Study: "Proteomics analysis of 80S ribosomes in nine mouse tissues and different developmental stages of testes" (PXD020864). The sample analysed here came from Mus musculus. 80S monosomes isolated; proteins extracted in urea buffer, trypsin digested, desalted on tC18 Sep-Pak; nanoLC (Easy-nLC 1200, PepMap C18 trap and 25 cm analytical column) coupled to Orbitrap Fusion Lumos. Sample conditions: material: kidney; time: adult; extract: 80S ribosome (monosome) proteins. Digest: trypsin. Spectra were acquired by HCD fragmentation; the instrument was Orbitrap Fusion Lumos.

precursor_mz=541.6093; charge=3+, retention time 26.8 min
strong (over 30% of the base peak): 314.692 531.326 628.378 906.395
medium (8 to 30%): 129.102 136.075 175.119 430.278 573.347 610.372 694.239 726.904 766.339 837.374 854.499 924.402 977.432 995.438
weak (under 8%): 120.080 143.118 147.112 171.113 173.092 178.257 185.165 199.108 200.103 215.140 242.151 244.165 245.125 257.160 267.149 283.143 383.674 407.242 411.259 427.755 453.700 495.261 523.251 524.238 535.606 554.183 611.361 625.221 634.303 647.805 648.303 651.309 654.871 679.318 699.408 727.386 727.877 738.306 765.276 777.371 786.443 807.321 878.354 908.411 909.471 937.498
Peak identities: 175.12 (y1+) | 430.28 (y4+) | 531.33 (y5+) | 628.38 (y6+) | 314.69 (y6++) | 699.41 (y7+) | 786.44 (y8+) | 407.24 (b4+) | 651.31 (b6+) | 766.34 (b7+) | 383.67 (b7++) | 837.37 (b8+) | 924.40 (b9+) | 995.44 (b10+) | 257.16 (y2-NH3+) | 610.37 (y6-H2O+) | 906.40 (b9-H2O+) | 453.70 (b9-H2O++) | 977.43 (b10-H2O+) | 185.17 (a2+) | 535.61 (p-H2O+++) | 143.12 (int IG-CO) | 171.11 (int IG) | 199.11 (int PT)
Potential peptides:
* VIGHDEDASAPTGVVR (0.99)
Mods: none
Chemical formula: C68H111N21O25
Calculated mass: 1621.8060 Da
Mass error: +0.0 ppm
Explained intensity: 65%
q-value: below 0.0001